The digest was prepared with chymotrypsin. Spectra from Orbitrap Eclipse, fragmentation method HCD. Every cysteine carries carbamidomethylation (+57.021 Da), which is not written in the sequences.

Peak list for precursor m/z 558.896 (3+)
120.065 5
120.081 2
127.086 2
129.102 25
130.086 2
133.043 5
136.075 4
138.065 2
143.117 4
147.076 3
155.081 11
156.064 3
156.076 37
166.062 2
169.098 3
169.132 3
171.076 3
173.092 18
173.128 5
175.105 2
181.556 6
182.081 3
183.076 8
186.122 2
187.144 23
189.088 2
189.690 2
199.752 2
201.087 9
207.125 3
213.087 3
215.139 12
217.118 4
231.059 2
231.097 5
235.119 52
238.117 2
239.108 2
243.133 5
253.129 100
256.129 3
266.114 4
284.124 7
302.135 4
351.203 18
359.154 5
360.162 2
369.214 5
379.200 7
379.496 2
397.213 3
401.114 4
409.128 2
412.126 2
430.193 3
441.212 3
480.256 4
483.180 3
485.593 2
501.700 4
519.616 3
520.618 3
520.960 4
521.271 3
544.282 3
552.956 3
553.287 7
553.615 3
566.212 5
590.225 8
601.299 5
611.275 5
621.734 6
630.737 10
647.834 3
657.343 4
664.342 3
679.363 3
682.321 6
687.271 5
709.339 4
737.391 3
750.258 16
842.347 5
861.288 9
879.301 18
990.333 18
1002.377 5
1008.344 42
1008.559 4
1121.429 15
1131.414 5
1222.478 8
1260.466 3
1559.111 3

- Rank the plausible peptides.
  1) EATLEECCAKDDPH, firm

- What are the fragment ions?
  133.043 is imm C(cam), 138.065 is y_1-H2O, 156.076 is y_1, 173.092 is a_2, 183.076 is b_2-H2O, 201.087 is b_2, 235.119 is y_2-H2O, 253.129 is y_2, 284.124 is b_3-H2O, 302.135 is b_3, 359.154 is int. KDD, 397.213 is b_4-H2O, 430.193 is int. AKDD, 483.180 is y_4, 501.700 is y_8^2+, 566.212 is y_9^2+, 611.275 is y_5, 621.734 is y_10-H2O^2+, 630.737 is y_10^2+, 682.321 is y_6, 687.271 is y_11^2+, 842.347 is y_7, 1002.377 is y_8, 1131.414 is y_9, 1260.466 is y_10